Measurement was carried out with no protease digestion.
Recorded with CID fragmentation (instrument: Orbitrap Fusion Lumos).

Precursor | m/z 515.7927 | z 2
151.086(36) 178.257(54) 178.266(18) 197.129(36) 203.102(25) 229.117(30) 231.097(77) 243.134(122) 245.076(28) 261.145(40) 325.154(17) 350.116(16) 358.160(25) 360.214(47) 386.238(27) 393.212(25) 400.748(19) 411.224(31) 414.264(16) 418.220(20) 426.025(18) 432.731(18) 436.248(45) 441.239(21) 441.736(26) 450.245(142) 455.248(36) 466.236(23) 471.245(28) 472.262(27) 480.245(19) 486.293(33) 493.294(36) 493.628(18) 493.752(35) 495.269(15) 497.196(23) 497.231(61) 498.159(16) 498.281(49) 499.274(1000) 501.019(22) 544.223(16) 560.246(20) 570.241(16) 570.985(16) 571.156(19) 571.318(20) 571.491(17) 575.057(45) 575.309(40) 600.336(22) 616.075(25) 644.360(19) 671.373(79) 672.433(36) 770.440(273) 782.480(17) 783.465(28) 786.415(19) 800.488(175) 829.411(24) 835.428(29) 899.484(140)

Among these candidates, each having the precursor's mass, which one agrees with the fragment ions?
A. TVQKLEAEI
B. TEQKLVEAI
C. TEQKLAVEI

TEQKLAVEI, candidate C. b and y ions with a match: 4 for A, 7 for B and 11 for C.

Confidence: high
Assigned peaks:
770.440,b7
800.488,y7
450.245,b8 2+
899.484,b8
243.134,y2-H2O
671.373,b6
231.097,b2
360.214,y3
261.145,y2
672.433,y6
783.465,y7-NH3
441.736,b8-NH3 2+
203.102,a2
600.336,b5
441.239,b8-H2O 2+
400.748,y7 2+
782.480,y7-H2O